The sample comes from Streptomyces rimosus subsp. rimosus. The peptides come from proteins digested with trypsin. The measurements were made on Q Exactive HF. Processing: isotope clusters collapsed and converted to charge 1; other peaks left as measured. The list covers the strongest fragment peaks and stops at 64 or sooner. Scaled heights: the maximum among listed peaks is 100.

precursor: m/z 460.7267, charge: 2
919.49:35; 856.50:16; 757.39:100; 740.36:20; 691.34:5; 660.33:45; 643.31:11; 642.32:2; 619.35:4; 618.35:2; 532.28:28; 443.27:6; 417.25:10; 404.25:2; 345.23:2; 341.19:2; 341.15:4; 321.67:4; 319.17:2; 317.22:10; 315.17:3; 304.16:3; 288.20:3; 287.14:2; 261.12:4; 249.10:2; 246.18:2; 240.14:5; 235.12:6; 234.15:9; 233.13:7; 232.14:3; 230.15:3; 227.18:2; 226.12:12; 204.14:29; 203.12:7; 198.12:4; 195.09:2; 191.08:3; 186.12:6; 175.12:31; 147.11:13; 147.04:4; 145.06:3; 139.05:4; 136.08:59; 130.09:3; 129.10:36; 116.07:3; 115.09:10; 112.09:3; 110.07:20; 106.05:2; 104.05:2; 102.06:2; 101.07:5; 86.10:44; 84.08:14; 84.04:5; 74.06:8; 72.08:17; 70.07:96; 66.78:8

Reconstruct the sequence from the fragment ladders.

The 2+ precursor at m/z 460.7267 corresponds to a neutral mass of 919.439 Da.

y ladder, starting at 19.018 for water plus a proton, read from the C-terminus:
y1 175.12: +156.10 = R
y2 304.16: +129.04 = E
y3 417.25: +113.09 = L/I
y4 532.28: +115.03 = D
y5 660.33: +128.05 = Q
y6 757.39: +97.06 = P
Last y ion to whole peptide (MH+): 163.06 = Y

Result: YPQDIER, 919.440 Da (calculated). The masses do not tell L from I, so that choice is not read from the ladders.

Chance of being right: 99%
Peaks accounted for:
y6: 757.39
imm(P): 70.07
imm(Y): 136.08
y5: 660.33
imm(L/I): 86.10
y1: 175.12
y4: 532.28
y6-NH3: 740.36
internal PQ: 226.12
y5-NH3: 643.31
y3: 417.25
a2: 233.13
imm(Q): 101.07
imm(E-H2O): 84.04
b2: 261.12
internal PQ-CO: 198.12
internal PQD: 341.15
y5-H2O++: 321.67
imm(R-NH3): 112.09
y2: 304.16
imm(E): 102.06
y5-H2O: 642.32
y2-NH3: 287.14